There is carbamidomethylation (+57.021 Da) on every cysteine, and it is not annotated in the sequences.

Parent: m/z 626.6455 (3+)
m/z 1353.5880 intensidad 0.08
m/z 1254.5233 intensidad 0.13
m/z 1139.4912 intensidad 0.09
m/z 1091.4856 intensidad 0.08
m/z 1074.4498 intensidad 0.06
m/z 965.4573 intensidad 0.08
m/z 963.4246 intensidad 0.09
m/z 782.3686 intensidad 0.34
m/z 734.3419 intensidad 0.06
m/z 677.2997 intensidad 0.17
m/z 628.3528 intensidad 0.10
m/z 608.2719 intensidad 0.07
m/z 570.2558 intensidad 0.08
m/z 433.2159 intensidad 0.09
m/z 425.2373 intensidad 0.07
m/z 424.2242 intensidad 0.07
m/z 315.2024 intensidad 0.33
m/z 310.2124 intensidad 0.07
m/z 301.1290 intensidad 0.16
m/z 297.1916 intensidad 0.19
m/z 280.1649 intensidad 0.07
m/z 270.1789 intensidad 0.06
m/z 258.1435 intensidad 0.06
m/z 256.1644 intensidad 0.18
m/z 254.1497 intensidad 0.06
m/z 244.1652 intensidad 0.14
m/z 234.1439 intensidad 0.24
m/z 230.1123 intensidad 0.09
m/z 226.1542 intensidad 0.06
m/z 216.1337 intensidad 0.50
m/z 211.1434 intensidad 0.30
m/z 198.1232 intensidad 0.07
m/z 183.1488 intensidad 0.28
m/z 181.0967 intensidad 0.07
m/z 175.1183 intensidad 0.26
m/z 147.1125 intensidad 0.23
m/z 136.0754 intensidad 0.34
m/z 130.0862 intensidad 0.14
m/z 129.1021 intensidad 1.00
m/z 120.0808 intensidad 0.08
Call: SKVPLVDSSCKDQAESK
Estimated probability: 99%
Elemental formula: C77H132N22O30S
Precursor mass error: -2.9 ppm
Share of listed intensity explained: 54%
Protein's organism: Mus musculus
Assignments:
147.11: y(1)
234.14: y(2)
1139.49: y(10)
570.26: y(10) 2+
1254.52: y(11)
1353.59: y(12)
782.37: y(14) 2+
216.13: b(2)
315.20: b(3)
129.10: y(1)-H2O
130.09: y(1)-NH3
198.12: b(2)-H2O
297.19: b(3)-H2O
310.21: int(VPL)
425.24: int(PLVD)

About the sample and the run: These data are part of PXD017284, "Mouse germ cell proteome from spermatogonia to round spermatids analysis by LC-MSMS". Sample: Mus musculus. Sample conditions: material: male germ cells; time: round spermatids; fraction: fraction 1. Enzyme used for proteolysis: trypsin. Fragment spectra were generated by HCD and measured on Q Exactive HF.